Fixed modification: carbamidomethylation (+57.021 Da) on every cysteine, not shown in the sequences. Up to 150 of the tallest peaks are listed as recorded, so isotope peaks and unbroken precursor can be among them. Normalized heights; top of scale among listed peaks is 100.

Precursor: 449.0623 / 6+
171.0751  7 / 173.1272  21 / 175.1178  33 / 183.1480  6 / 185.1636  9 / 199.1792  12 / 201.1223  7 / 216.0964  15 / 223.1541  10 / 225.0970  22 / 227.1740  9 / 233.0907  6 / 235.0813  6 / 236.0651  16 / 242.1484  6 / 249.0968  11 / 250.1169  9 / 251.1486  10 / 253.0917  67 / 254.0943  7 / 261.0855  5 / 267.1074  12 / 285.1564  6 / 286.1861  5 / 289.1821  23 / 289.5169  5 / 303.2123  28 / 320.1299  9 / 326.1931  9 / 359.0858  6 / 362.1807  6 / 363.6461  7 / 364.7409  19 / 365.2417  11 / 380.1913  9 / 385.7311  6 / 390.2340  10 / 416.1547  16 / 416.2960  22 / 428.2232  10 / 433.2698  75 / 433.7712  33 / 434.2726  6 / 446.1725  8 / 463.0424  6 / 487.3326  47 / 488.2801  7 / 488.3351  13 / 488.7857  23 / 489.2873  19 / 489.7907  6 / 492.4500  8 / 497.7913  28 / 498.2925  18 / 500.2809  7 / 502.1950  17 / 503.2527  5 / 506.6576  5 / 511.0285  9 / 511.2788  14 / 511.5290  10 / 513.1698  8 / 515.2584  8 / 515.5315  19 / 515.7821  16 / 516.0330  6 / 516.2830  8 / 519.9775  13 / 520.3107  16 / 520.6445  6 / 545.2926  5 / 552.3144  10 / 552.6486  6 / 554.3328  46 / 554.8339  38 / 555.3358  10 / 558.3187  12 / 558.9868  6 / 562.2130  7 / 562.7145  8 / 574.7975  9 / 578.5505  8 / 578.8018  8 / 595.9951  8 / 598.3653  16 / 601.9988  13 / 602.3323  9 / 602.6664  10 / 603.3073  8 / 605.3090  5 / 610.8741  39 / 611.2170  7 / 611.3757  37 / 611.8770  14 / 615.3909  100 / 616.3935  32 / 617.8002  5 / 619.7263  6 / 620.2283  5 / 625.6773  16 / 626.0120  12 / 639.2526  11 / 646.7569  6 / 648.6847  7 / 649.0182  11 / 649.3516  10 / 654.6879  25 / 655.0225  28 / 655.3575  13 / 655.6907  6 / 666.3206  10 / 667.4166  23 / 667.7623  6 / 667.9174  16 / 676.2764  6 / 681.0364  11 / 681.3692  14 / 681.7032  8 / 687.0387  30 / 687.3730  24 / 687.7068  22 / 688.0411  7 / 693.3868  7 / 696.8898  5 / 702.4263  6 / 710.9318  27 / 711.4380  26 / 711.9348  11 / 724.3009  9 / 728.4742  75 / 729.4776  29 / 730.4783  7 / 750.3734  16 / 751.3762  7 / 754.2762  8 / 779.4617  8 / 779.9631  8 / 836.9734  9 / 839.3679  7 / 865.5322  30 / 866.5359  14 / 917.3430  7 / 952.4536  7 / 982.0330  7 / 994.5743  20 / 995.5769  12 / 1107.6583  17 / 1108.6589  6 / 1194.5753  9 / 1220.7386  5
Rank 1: TNYDHPSAMDHSLLLEHLQALKR [99%]
Mods: none; Formula: C117H185N35O36S; Monoisotopic mass: 2688.3442 Da; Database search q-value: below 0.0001; Stretches of unproven order: T1-N2, Y3-H5
Peaks accounted for:
ion	m/z
y(5)	615.3909
y(7)++	433.2698
y(6)	728.4742
DH internal	253.0917
y(4)	487.3326
y(9)++	554.3328
y(10)++	610.8741
y(9)++ M+1	554.8339
y(10)++ M+1	611.3757
y(1)	175.1178
y(7)++ M+1	433.7712
y(5) M+1	616.3935
y(7)	865.5322
y(18)+++	687.0387
y(6) M+1	729.4776
y(8)++	497.7913
y(2)	303.2123
y(17)+++ M+1	655.0225
y(12)++	710.9318
y(12)++ M+1	711.4380
y(17)+++	654.6879
y(18)+++ M+1	687.3730
y(7)+++	289.1821
y(11)++	667.4166
y(8)-H2O++	488.7857
y(3)	416.2960
HS internal	225.0970
y(18)+++ M+2	687.7068
SL-CO internal	173.1272
y(8)	994.5743
y(8)-H2O++ M+1	489.2873
y(6)++	364.7409
y(8)++ M+1	498.2925
PSAMD internal	502.1950
y(9)	1107.6583
YDH internal	416.1547
y(13)+++ M+1	520.3107
y(11)++ M+1	667.9174
y(5)-NH3	598.3653
y(16)+++	625.6773
b(2)	216.0964
y(7) M+1	866.5359
y(10)++ M+2	611.8770
y(15)+++	601.9988
y(4) M+1	488.3351
y(13)+++	519.9775
y(17)+++ M+2	655.3575
EH internal	267.1074
y(8) M+1	995.5769
y(16)+++ M+1	626.0120
y(14)+++	558.3187
LL-CO internal	199.1792
y(6)++ M+1	365.2417
EH-H2O internal	249.0968
y(12)++ M+2	711.9348
PSAMDH internal	639.2526
y(15)+++ M+2	602.6664
HL internal	251.1486
HL-CO internal	223.1541
y(9)++ M+2	555.3358
LEH internal	380.1913
y(14)++	836.9734
y(15)+++ M+1	602.3323
LL internal	227.1740
y(13)++ M+1	779.9631
y(13)++	779.4617
y(18)+++ M+3	688.0411
SL internal	201.1223
y(6) M+2	730.4783
DH internal M+1	254.0943
y(17)+++ M+3	655.6907
y(9) M+1	1108.6589
y(13)+++ M+2	520.6445
y(7)++ M+2	434.2726
LQ internal	242.1484
LEH-H2O internal	362.1807
y(8)-H2O++ M+2	489.7907
y(10)	1220.7386
y(2)-NH3	286.1861
y(7)+++ M+1	289.5169

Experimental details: Protein cleavage by trypsin. Acquisition details: instrument Orbitrap Fusion Lumos, fragmentation HCD.